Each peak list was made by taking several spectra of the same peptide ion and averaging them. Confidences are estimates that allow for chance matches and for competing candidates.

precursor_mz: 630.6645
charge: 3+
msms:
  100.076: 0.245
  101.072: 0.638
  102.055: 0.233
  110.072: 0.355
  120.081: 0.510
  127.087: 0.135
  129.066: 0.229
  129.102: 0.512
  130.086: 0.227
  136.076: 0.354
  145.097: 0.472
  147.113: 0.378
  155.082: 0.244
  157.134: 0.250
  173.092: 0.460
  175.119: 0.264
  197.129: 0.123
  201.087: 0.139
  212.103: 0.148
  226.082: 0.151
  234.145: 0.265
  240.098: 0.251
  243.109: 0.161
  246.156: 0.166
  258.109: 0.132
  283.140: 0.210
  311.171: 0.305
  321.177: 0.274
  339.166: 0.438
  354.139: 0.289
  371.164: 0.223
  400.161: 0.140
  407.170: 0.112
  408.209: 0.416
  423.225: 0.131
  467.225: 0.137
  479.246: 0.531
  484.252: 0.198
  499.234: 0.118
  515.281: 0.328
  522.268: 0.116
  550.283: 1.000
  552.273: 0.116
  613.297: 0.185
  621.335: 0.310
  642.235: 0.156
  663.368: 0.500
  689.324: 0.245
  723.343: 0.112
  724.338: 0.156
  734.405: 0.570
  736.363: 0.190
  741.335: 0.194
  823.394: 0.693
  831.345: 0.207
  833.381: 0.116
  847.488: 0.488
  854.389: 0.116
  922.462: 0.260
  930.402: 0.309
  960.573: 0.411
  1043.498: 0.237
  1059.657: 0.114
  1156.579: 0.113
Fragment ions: 147.113 is y1; 234.145 is y2; 321.177 is y3; 408.209 is y4; 479.246 is y5; 550.283 is y6; 663.368 is y7; 734.405 is y8; 847.488 is y9; 960.573 is y10; 173.092 is b2; 831.345 is b7; 1043.498 is b9; 1156.579 is b10; 129.102 is y1-H2O; 130.086 is y1-NH3; 155.082 is b2-H2O; 283.140 is b3-H2O; 407.170 is b7-H2O^2; 145.097 is a2; 400.161 is internal-FDH; 499.234 is internal-FDHV; 101.072 is immonium Q; 110.072 is immonium H; 120.081 is immonium F
Proposed peptides:
  ATQMFDHVILAIAASSSK (prob. 99%)
Modifications: none
Explained intensity: 53%
Cleavages seen: 12 of 17

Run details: The material is from Escherichia coli. Fragment ions were generated by HCD.